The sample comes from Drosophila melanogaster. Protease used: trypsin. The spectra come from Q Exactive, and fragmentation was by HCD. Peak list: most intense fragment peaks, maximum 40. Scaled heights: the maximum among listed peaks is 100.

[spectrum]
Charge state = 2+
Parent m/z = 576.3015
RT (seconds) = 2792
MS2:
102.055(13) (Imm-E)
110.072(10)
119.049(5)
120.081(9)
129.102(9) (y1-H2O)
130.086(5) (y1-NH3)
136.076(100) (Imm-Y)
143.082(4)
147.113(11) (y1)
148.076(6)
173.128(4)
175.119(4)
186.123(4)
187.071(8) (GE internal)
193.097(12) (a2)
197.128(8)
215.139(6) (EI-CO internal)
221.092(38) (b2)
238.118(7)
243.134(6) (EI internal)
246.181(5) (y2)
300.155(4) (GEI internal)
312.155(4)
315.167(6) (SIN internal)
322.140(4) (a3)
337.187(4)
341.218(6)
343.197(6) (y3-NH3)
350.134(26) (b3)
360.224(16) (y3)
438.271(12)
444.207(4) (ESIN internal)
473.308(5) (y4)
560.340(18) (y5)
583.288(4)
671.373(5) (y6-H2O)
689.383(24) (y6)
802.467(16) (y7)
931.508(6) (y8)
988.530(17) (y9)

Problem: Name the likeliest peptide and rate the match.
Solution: YGEIESINVK (firm)

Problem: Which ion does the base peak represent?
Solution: The identity of the m/z 136.076 peak is Imm-Y: the immonium ion of tyrosine.

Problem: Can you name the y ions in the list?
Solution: y1, y2, y3, y4, y5, y6, y7, y8 and y9.

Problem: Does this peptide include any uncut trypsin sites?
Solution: No missed sites.